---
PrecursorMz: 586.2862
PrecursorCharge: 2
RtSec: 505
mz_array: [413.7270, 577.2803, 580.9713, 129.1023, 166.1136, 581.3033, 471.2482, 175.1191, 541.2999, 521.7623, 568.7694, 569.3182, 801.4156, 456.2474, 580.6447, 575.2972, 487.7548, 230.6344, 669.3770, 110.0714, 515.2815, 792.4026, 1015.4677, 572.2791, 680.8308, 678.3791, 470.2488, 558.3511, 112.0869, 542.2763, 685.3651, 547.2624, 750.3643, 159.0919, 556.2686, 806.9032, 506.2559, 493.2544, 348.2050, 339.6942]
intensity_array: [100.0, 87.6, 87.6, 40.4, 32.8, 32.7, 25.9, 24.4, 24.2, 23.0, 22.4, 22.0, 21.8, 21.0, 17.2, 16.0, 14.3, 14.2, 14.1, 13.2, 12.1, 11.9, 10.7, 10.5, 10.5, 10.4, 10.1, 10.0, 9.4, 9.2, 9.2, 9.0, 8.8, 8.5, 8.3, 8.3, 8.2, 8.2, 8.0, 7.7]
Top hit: ETDMHGIRGR
Reliability: 99%
Competing matches: nothing close
Mods: none | Formula: C46H78N18O16S | Precursor mass error: +1.2 ppm | Intensity explained: 38% | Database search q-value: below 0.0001 | Source protein: Oligopeptide/dipeptide ABC transporter, ATPase subunit (Amuc_1852, B2UN55) | Location: 83-92 | Taxon: Akkermansia muciniphila | Observed mass: 1170.558 Da
What each peak is:
y7++ 413.7270
precursor-H2O++ 577.2803
y8++ 471.2482
y1 175.1191
y9++ 521.7623
imm(H) 110.0714
y6-NH3 678.3791
y5 558.3511
imm(R-NH3) 112.0869
y6++ 348.2050
y6-NH3++ 339.6942

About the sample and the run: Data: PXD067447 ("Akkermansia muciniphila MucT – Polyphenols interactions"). The sample was sourced from Akkermansia muciniphila ATCC BAA-835. Proteolysis was carried out with trypsin. Fragment spectra were generated by HCD and measured on Orbitrap Exploris 480.